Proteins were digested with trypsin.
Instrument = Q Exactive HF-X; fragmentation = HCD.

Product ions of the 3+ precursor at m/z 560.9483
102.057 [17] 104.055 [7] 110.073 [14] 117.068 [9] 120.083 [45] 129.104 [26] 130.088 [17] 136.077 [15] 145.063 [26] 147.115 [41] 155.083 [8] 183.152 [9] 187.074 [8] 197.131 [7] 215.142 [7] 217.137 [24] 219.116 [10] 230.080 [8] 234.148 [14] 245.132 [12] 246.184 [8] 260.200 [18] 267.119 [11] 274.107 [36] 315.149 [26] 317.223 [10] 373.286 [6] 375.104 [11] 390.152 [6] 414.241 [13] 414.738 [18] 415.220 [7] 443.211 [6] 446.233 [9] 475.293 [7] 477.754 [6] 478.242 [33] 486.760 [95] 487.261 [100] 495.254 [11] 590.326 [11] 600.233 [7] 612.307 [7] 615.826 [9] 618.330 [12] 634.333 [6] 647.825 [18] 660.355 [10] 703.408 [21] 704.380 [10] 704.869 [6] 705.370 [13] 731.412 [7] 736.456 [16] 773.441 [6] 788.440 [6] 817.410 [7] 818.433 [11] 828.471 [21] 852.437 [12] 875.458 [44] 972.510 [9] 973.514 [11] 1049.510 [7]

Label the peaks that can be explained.
147.115 → y1
234.148 → y2
478.242 → y4
634.333 → y6
705.370 → y7
852.437 → y8
495.254 → y9(2+)
612.307 → y11(2+)
647.825 → y12(2+)
145.063 → b2
274.107 → b3
129.104 → y1-18
130.088 → y1-17
414.241 → y4-64
788.440 → y8-64
615.826 → y12-64(2+)
117.068 → a2
443.211 → int(AAYH)
102.057 → immonium E
104.055 → immonium M
110.073 → immonium H
120.083 → immonium F
136.077 → immonium Y

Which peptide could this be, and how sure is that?
SGEIAAYHFAGVPM(ox)SK, high
Probable second peptide in the scan: FPGSENDIIK [z=2] - b2 245.132, y2 260.200, y3 373.286, y7 818.433, y8 875.458, y9 972.510